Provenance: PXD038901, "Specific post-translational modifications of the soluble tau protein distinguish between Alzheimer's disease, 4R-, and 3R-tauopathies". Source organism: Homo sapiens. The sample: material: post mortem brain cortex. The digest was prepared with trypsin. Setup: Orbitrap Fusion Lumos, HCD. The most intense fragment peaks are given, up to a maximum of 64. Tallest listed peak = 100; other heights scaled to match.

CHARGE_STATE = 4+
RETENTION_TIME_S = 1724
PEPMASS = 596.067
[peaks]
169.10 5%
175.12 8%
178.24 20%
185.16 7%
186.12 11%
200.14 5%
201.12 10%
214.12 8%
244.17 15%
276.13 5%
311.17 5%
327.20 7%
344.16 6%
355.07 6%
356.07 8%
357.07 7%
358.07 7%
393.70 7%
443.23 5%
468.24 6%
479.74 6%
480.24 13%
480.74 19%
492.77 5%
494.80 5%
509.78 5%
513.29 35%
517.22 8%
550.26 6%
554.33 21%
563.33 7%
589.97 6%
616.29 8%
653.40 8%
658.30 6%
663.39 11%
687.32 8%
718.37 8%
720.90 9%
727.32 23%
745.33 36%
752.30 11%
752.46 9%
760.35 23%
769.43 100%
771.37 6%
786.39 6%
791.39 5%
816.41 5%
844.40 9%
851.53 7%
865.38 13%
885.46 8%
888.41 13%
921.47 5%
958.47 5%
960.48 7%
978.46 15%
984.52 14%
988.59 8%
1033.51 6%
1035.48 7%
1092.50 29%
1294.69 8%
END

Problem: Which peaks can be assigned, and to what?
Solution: y2 (244.17) | y5 (554.33) | y6 (653.40) | y6^2 (327.20) | y7 (752.46) | y8 (851.53) | y9 (988.59) | y9^2 (494.80) | y10^2 (563.33) | y12^2 (663.39) | y13^2 (720.90) | y14^2 (769.43) | y14^3 (513.29) | b6 (658.30) | b7 (745.33) | b8 (844.40) | b7-H2O (727.32) | a2 (201.12) | a8 (816.41) | int KG (186.12) | int VN (214.12) | int PVN (311.17) | int PDTVH (550.26) | int PDTVHH (687.32)

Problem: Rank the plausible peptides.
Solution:
#1 DLKGEDSVPDTVHHVVVPVNPK 0.99